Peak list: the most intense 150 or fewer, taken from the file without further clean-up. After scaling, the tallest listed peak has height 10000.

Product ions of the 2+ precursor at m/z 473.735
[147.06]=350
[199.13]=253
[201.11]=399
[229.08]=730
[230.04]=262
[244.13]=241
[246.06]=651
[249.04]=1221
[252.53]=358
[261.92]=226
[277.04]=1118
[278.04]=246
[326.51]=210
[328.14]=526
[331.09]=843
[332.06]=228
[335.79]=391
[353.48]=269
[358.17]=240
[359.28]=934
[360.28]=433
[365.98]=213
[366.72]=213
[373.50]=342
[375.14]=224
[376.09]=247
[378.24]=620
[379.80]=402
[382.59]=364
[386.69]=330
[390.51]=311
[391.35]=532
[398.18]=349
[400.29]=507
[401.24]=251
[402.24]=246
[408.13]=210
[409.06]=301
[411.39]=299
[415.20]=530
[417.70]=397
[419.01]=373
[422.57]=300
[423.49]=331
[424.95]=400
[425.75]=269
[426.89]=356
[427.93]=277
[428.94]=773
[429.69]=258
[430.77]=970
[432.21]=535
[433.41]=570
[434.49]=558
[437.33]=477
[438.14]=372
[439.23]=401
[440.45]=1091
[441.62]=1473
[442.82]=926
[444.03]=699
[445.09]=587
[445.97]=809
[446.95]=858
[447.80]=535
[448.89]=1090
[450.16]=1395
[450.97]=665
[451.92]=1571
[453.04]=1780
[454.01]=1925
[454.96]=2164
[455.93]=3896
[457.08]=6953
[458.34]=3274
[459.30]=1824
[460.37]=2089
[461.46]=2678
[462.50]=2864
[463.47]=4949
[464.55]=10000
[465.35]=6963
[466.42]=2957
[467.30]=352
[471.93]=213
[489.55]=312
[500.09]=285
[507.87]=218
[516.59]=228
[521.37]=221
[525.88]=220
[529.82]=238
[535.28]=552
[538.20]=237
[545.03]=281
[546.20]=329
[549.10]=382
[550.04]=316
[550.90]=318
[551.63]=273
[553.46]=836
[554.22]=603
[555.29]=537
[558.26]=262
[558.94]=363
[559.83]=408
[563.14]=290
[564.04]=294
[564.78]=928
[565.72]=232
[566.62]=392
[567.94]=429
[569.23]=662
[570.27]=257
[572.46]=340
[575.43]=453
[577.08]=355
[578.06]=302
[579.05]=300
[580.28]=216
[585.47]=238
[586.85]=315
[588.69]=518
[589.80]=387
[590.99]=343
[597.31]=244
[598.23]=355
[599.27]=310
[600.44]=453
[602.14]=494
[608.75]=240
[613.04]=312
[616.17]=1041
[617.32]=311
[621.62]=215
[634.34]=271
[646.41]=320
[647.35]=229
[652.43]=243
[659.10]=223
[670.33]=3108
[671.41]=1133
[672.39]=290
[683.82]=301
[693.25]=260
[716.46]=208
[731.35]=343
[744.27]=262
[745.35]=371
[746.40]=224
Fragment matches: {"147.06": "y1 +K", "244.13": "y2 +P", "331.09": "y3 +S", "670.33": "y6 +TTH", "277.04": "b2 +FE", "616.17": "b5 +TTH", "450.16": "y4-H2O", "249.04": "a2", "464.55": "prec-H2O^2", "617.32": "b5 13C", "671.41": "y6 13C"}
Proposed sequence: FETTHSPK (0.80)

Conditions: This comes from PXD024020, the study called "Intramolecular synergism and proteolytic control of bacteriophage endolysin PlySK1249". Species listed for the study: Streptococcus agalactiae FSL S3-026 and Streptococcus dysgalactiae subsp. equisimilis SK1249. The study examines how the multidomain architecture of the Streptococcus dysgalactiae phage endolysin PlySK1249 (amidase, LysM binding and CHAP endopeptidase domains) contributes to lysis and how host cell wall proteases cleave it. LC-MS/MS was used for three purposes: peptidoglycan digests from the full enzyme and truncated constructs, gel bands of proteolysed endolysin, and size-exclusion fractions of a cell wall protein extract, to identify the proteases. Protease used: trypsin. MS2 resolution: low (0.5 m/z tolerance).